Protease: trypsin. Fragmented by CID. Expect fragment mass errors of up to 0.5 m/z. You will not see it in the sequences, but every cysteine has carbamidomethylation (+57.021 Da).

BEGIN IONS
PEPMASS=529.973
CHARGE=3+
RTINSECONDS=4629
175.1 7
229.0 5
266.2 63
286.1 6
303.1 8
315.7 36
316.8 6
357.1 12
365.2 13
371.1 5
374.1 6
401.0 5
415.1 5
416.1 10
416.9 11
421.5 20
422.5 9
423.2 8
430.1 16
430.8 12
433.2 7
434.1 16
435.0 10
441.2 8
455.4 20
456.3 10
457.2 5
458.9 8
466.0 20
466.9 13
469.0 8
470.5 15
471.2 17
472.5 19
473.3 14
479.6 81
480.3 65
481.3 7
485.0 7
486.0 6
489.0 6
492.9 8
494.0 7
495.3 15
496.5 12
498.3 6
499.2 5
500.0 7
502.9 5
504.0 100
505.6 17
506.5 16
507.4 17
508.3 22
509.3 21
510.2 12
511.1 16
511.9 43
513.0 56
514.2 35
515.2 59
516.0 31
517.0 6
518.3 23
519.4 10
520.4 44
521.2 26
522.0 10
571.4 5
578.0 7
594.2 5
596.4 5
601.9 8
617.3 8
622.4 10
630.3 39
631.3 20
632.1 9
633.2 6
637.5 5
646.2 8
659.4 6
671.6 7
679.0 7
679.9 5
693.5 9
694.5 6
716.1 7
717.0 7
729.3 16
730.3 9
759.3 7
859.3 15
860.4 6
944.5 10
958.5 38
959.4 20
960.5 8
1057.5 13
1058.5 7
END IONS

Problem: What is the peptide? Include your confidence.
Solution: FTLRDLLVVPMQR
Confidence: near certain
Also possible: none in contention

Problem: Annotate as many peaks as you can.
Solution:
y1: 175.1
y4^2: 266.2
y2-17: 286.1
y2: 303.1
y5^2: 315.7
y3-18: 416.1
b7^2: 430.1
y3: 434.1
b8^2: 479.6
b4: 518.3
b4 13C: 519.4
b9-18^2: 520.4
b10^2: 578.0
y5: 630.3
y5 13C: 631.3
y6: 729.3
y6 13C: 730.3
b7: 859.3
b7 13C: 860.4
b8: 958.5
b8 13C: 959.4
b9: 1057.5
b9 13C: 1058.5

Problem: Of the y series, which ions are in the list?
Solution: y1, y2, y3, y4, y5 and y6.

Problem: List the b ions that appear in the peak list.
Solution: b4, b7, b8, b9 and b10.

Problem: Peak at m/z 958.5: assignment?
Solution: The identity of the m/z 958.5 peak is b8: the first 8 residues (FTLRDLLV), charge 1+.

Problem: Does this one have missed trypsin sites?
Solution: Missed after R4; count 1.